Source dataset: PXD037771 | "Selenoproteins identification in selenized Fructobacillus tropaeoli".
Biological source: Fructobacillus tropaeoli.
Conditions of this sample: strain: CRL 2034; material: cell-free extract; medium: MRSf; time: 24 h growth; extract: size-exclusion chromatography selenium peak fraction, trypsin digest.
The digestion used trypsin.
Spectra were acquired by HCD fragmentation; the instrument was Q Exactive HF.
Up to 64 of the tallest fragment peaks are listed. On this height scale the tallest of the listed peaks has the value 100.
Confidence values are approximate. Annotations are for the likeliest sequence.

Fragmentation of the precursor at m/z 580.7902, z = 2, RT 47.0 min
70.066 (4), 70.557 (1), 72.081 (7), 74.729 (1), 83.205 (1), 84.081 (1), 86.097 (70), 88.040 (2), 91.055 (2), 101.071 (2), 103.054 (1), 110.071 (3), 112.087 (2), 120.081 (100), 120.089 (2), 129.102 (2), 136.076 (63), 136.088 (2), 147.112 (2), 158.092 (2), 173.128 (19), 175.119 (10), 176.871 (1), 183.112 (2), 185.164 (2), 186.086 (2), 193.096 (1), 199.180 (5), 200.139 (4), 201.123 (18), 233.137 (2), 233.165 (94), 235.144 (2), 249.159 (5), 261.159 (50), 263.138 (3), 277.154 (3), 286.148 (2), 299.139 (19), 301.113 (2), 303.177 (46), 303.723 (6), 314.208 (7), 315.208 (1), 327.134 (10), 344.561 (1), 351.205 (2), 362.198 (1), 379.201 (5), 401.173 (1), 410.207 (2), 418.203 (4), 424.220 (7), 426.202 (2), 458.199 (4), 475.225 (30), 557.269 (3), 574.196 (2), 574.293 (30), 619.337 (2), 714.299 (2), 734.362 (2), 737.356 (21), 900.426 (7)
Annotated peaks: 175.119: y1 +R; 303.177: y3 +GA; 418.203: y4 +D; 475.225: y5 +G; 574.293: y6 +V; 737.356: y7 +Y; 900.426: y8 +Y; 261.159: b2 +FL; 424.220: b3 +Y; 158.092: y1-NH3; 286.148: y3-NH3; 401.173: y4-NH3; 458.199: y5-NH3; 557.269: y6-NH3; 233.165: a2; 235.144: internal-YV-CO; 249.159: internal-LY-CO; 263.138: internal-YV; 277.154: internal-LY; 299.139: internal-YY-CO; 301.113: internal-GDGA; 327.134: internal-YY; 426.202: internal-YYV; 72.081: immonium V; 86.097: immonium L/I; 88.040: immonium D; 112.087: immonium R-NH3; 120.081: immonium F; 136.076: immonium Y
Best hit: FLYYVGDGAR
Certainty: very high, 99%
PTMs: none; Elemental formula: C55H77N13O15; Explained intensity: 84%; Cleavages seen: 7 of 9; Protein match: Serine--tRNA ligase (serS, A0A3F3H1T6); Protein positions: 172-181; Measured neutral mass: 1159.566 Da